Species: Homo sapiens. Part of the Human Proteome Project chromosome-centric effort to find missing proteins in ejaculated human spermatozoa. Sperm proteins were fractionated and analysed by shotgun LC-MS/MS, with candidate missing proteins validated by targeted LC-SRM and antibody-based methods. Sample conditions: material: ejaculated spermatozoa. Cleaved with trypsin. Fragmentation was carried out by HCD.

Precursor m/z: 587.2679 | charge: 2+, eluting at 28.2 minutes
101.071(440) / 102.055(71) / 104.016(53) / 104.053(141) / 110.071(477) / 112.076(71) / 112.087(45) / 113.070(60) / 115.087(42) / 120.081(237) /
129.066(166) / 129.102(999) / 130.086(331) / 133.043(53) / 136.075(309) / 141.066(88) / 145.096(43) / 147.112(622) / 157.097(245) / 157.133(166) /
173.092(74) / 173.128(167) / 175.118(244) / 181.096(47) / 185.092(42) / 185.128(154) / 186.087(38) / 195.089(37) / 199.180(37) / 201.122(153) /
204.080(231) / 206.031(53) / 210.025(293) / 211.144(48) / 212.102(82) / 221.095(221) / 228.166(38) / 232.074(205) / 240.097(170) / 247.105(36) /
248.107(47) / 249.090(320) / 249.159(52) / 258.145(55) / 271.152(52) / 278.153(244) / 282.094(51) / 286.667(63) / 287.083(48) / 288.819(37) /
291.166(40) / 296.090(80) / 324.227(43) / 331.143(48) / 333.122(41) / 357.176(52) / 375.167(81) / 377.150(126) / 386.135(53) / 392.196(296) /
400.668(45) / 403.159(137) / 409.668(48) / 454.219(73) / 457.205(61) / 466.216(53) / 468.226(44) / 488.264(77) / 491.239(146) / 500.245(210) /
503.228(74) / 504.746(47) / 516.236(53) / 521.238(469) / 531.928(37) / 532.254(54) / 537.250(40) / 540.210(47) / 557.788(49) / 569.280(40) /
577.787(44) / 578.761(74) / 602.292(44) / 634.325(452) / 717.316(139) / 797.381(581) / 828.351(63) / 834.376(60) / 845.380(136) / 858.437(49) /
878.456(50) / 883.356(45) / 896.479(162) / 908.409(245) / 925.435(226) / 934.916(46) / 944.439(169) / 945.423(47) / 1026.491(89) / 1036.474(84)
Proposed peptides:
1. M(ox)TQYLENMK, probability 99%
Modifications: oxidation on M1 | Matched intensity: 49% | Bond coverage: 8 of 8 | From protein: NADH-cytochrome b5 reductase 2 (CYB5R2, Q6BCY4) | Location: 102-110 | Measured neutral mass: 1172.521 Da | Order not shown by the fragments: none
Matched peaks:
y1: 147.112
y2: 278.153
y3: 392.196
y4: 521.238
y5: 634.325
y6: 797.381
y7: 925.435
y8: 1026.491
b2: 249.090
b3: 377.150
b4: 540.210
y1-18: 129.102
y1-17: 130.086
y3-17: 375.167
y4-18: 503.228
y7-17: 908.409
y7-18(2+): 454.219
y8-18(2+): 504.746
b2-64: 185.092
a2: 221.095
LEN internal: 357.176
imm(Q): 101.071
imm(E): 102.055
imm(M): 104.053
imm(Y): 136.075